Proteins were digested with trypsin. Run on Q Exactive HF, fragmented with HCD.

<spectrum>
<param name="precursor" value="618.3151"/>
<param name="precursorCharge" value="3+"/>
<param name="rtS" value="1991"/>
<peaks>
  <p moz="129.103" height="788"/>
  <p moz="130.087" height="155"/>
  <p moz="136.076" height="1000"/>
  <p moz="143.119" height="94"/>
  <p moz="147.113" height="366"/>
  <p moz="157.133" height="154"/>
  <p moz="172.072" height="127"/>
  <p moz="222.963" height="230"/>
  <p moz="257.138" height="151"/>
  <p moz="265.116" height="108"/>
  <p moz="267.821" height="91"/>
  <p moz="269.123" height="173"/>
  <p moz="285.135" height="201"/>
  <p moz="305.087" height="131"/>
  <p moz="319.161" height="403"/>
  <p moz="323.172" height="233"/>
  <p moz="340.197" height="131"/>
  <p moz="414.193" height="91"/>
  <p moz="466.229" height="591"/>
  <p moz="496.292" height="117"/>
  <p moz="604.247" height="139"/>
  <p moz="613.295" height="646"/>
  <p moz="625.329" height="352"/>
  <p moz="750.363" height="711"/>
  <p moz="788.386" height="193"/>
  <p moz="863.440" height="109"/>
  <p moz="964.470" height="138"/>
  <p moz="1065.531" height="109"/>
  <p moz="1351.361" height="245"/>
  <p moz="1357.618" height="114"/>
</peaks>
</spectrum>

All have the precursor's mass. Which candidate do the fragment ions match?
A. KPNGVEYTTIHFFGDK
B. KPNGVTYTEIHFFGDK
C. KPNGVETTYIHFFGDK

Answer A: KPNGVEYTTIHFFGDK.

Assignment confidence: secure
Ion assignments: 147.11 (y1), 319.16 (y3), 466.23 (y4), 613.30 (y5), 750.36 (y6), 863.44 (y7), 964.47 (y8), 1065.53 (y9), 1357.62 (y11), 340.20 (b3), 496.29 (b5), 625.33 (b6), 788.39 (b7), 129.10 (y1-18), 130.09 (y1-17), 323.17 (b3-17), 172.07 (int. NG), 257.14 (int. HF-28), 265.12 (int. YT), 269.12 (int. PNG), 285.14 (int. HF), 136.08 (imm. Y)